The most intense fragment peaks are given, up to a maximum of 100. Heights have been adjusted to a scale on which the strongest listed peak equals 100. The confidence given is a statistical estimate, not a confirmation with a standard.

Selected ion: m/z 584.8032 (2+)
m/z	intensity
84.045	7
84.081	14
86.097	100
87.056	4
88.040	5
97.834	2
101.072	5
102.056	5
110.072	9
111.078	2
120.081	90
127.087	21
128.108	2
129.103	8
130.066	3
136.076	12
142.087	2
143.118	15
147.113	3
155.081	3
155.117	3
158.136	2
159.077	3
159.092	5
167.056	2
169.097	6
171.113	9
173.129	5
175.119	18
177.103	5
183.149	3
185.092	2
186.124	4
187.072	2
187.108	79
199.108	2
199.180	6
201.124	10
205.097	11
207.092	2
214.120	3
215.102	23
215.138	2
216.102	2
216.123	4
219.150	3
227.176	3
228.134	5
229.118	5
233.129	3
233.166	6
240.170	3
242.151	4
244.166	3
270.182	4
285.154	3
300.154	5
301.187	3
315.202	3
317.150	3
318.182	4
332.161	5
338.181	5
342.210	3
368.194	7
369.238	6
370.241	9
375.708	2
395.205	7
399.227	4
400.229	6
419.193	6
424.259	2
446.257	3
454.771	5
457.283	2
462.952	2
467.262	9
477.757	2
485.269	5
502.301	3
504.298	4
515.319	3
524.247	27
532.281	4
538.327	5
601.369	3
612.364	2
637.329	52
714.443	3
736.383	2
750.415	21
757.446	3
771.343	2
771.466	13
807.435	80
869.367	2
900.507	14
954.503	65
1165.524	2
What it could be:
#1 DVFGLLE[Carbamidomethyl]YR	0.75
#2 none of these	0.25
Neutral mass: 1167.592 Da
Matched peaks: 86.097 -> imm. L/I, 88.040 -> a1, 120.081 -> imm. F, 136.076 -> imm. Y, 143.118 -> internal-GL-CO, 171.113 -> internal-GL, 175.119 -> y1, 177.103 -> internal-FG-CO, 187.108 -> a2, 199.180 -> internal-LL-CO, 205.097 -> internal-FG, 215.102 -> b2, 227.176 -> internal-LL, 300.154 -> internal-LE[Carbamidomethyl], 318.182 -> internal-FGL, 338.181 -> y2, 375.708 -> y5(2+), 419.193 -> b4, 477.757 -> y7(2+), 524.247 -> y3, 532.281 -> b5, 637.329 -> y4, 750.415 -> y5, 807.435 -> y6, 954.503 -> y7

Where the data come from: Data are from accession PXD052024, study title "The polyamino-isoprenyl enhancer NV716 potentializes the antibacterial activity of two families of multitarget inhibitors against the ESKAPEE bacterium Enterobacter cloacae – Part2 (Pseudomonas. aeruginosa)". The biological source of the sample is Pseudomonas aeruginosa BWHPSA046. Conditions of this sample: strain: PAO1; material: total cell lysate; extract: streptavidin enrichment of desthiobiotin-clicked proteins. Enzyme used for proteolysis: trypsin. Source instrument: Q Exactive Plus. Peaks come from MaxQuant's processed lists, in which most multiply charged fragments are given as 1+.